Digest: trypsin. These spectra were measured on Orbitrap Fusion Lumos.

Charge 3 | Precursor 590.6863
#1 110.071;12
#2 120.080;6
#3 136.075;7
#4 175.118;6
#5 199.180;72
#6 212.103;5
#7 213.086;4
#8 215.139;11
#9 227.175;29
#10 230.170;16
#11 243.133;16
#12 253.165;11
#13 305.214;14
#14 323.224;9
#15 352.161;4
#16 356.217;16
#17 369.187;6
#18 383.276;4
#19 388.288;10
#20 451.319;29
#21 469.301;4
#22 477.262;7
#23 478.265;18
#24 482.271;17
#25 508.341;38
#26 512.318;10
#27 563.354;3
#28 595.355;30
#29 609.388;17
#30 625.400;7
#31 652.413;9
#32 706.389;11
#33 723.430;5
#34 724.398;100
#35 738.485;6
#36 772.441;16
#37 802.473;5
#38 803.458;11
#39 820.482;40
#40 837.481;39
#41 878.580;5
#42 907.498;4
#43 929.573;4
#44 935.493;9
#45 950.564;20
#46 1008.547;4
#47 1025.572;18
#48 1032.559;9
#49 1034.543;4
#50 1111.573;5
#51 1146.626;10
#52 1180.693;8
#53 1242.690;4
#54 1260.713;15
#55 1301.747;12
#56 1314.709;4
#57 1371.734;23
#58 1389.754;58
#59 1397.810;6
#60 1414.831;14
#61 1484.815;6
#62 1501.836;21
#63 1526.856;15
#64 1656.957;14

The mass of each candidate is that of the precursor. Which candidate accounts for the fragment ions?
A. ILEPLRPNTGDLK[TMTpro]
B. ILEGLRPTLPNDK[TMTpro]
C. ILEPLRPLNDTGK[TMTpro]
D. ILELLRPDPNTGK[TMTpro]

(D)
A count of matched b and y ions gives 6 for A, 6 for B, 8 for C and 15 for D.

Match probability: 99%
Explained peaks: a2 199.180; y5 820.482; y2 508.341; b2 227.175; y1 451.319; b8 950.564; int LRPD 482.271; y3 609.388; b3 356.217; y11++ 772.441; y11-NH3 1526.856; tag ion 305.214; y12 1656.957; y10 1414.831; y9 1301.747; y5-NH3 803.458; int ELLR 512.318; y7 1032.559; b6 738.485; int RPD 369.187; y10-NH3 1397.810; y5-H2O 802.473; y4 723.430; int LLR 383.276; b4 469.301